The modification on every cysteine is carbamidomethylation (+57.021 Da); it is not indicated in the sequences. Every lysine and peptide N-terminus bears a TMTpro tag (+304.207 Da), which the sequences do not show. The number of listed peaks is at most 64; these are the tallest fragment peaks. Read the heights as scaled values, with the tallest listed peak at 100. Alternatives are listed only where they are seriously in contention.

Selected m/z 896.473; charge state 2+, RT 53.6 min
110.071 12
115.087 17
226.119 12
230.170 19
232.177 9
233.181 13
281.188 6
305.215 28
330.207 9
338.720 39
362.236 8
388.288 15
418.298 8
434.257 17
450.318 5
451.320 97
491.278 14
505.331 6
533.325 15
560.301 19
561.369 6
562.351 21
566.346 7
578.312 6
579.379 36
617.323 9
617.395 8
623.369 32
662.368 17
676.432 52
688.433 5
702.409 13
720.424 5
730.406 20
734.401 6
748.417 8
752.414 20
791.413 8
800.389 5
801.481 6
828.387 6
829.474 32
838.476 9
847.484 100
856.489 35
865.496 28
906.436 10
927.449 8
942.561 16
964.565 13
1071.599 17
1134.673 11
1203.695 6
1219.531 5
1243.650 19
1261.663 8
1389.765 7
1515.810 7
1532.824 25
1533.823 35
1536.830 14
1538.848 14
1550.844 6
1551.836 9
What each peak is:
y1: 451.320
y2: 566.346
y3: 623.369
y4: 752.414
y5: 865.496
y6: 964.565
y8: 1134.673
b1: 362.236
b2: 491.278
b5: 828.387
b6: 927.449
y4-H2O: 734.401
y9-H3PO4: 1203.695
b3-H3PO4: 560.301
b4-H3PO4: 617.323
b5-H3PO4: 730.406
b6-H3PO4: 829.474
b7-H3PO4: 942.561
b8-H3PO4: 1071.599
b10-H3PO4: 1243.650
a5: 800.389
parent-H3PO4++: 847.484
intact tag: 305.215
ID: GES[Phospho]GLVLEGDK, confident
Share of listed intensity explained: 47% | Cleavages seen: 9 of 10 | From protein: Ribosomal protein S6 kinase delta-1 (RPS6KC1, Q96S38) | Residues: 870-880 | Neutral mass: 1790.931 Da | Order not fixed by the main ion series: G4-L5

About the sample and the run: Sample species: Homo sapiens. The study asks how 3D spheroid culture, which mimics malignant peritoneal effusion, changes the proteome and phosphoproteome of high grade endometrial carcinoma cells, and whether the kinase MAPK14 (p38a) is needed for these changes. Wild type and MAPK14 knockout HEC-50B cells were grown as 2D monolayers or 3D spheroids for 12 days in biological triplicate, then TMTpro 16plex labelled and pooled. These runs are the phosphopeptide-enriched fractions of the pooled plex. Conditions of this sample: strain: HEC-50B; material: cells; time: 12 days culture; extract: phosphopeptides (Fe-NTA enrichment); mixed conditions: wild type and MAPK14 knockout, 2D monolayer and 3D spheroid; fraction: 2. enzyme=trypsin. The instrument was Orbitrap Exploris 480, and the fragmentation method was HCD.